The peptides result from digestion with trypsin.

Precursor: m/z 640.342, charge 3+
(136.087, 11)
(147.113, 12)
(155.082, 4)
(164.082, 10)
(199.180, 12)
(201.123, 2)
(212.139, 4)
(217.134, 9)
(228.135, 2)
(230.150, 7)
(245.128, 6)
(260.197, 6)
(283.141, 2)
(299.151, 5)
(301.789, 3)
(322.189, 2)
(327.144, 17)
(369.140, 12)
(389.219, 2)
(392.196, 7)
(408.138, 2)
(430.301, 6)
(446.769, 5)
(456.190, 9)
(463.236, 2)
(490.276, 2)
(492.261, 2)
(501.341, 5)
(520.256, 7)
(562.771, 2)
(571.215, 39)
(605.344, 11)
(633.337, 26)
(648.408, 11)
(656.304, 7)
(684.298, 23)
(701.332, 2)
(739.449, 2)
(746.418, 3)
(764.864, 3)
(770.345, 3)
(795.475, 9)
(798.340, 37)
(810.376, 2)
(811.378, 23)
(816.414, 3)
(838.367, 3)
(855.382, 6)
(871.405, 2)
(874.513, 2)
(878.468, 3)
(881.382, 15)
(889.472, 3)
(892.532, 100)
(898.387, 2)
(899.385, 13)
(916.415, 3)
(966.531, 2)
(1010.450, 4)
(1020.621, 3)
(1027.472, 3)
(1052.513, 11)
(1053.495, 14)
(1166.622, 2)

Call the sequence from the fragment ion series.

Precursor: m/z 640.342; charge: 3+; neutral mass: 1918.004 Da.

y ladder from the C-terminus, baseline water + proton = 19.018:
y1 147.113: +128.095 = K
y2 260.197: +113.084 = L/I
y4 430.301: +170.104 = perhaps A + V, or G + L/I (order unknown)
y5 501.341: +71.040 = A
y6 648.408: +147.067 = F
y7 795.475: +147.067 = F
y8 892.532: +97.057 = P
y9 1020.621: +128.089 = K
MH+ minus the last y ion: 898.39 = a gap that this step does not resolve

b fragments, read from the N-terminus, starting with one proton (1.007):
b1 164.082: +163.075 = possibly Y
b2 327.144: +163.062 = Y
b3 456.190: +129.046 = E
b4 571.215: +115.025 = D
b5 684.298: +113.083 = L/I
b6 798.340: +114.042 = N
b7 899.385: +101.045 = T
b8 1027.472: +128.087 = K

From these steps alone: (163.075 Da)YEDLNTKPFFA(170.104 Da)LK. I and L are not distinguished.

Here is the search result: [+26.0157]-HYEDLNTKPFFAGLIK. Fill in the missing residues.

163.075 = [+26.0157]-H (calculated 163.075)
170.104 = GL (calculated 170.106)
The peptide's calculated mass is 1917.999 Da.

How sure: 0.90
Fragment matches: 147.113 y1 +K | 260.197 y2 +I | 430.301 y4 +GL | 501.341 y5 +A | 648.408 y6 +F | 795.475 y7 +F | 892.532 y8 +P | 446.769 y8 2+ | 1020.621 y9 +K | 878.468 y15 2+ | 164.082 b1 +[+26.0157]-H | 327.144 b2 +Y | 456.190 b3 +E | 571.215 b4 +D | 684.298 b5 +L | 798.340 b6 +N | 899.385 b7 +T | 1027.472 b8 +K | 562.771 b9 2+ +P | 881.382 b7-H2O | 1010.450 b8-NH3 | 701.332 b11-NH3 2+ | 764.864 b13-H2O 2+ | 136.087 a1 | 299.151 a2 | 656.304 a5 | 770.345 a6 | 212.139 internal TK-H2O | 217.134 internal PF-CO | 228.135 internal LN | 230.150 internal TK | 245.128 internal PF | 389.219 internal FAGL | 392.196 internal PFF | 408.138 internal YED | 463.236 internal PFFA | 520.256 internal PFFAG | 633.337 internal PFFAGL